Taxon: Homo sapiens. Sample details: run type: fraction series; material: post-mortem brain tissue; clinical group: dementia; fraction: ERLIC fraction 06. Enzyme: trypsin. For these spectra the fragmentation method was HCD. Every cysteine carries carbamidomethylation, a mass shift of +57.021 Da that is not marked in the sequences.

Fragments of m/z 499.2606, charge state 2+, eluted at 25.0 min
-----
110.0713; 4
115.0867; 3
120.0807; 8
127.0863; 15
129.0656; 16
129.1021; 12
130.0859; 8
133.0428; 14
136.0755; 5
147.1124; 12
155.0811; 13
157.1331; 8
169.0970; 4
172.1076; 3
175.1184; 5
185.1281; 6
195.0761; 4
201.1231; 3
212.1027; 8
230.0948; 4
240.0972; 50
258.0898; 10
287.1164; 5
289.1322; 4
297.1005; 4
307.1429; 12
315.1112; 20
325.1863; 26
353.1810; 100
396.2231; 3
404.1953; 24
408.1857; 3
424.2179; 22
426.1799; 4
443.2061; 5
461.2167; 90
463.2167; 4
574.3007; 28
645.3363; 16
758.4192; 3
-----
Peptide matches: {"[Gln->pyro-Glu]-QQLAIGPCK": "99%"}
Modified residues: cyclisation to pyroglutamate on the N-terminus; Chemical formula: C43H72N12O13S; Calculated monoisotopic mass: 996.5063 Da; Error: +0.4 ppm; Intensity explained: 88%; Bonds covered: 7 of 8; Protein match: Arf-GAP with GTPase, ANK repeat and PH domain-containing protein 3 (AGAP3, Q96P47); Position in protein: 256-264; Organism: Homo sapiens; Observed mass: 996.507 Da; Stretches of unproven order: Q1-Q2
Labelled peaks:
-----
110.0713; 4 <?>
115.0867; 3 <?>
120.0807; 8 <?>
127.0863; 15 <int(GP-CO)>
129.0656; 16 <?>
129.1021; 12 <y(1)-H2O>
130.0859; 8 <y(1)-NH3>
133.0428; 14 <imm. C(cam)>
136.0755; 5 <?>
147.1124; 12 <y(1)>
155.0811; 13 <int(GP)>
157.1331; 8 <int(LA-CO)>
169.0970; 4 <?>
172.1076; 3 <?>
175.1184; 5 <?>
185.1281; 6 <int(LA)>
195.0761; 4 <?>
201.1231; 3 <?>
212.1027; 8 <a(2)>
230.0948; 4 <int(PC-CO)>
240.0972; 50 <b(2)>
258.0898; 10 <int(PC)>
287.1164; 5 <?>
289.1322; 4 <y(2)-H2O>
297.1005; 4 <?>
307.1429; 12 <y(2)>
315.1112; 20 <int(GPC)>
325.1863; 26 <a(3)>
353.1810; 100 <b(3)>
396.2231; 3 <a(4)>
404.1953; 24 <y(3)>
408.1857; 3 <?>
424.2179; 22 <b(4)>
426.1799; 4 <?>
443.2061; 5 <y(4)-H2O>
461.2167; 90 <y(4)>
463.2167; 4 <?>
574.3007; 28 <y(5)>
645.3363; 16 <y(6)>
758.4192; 3 <y(7)>
-----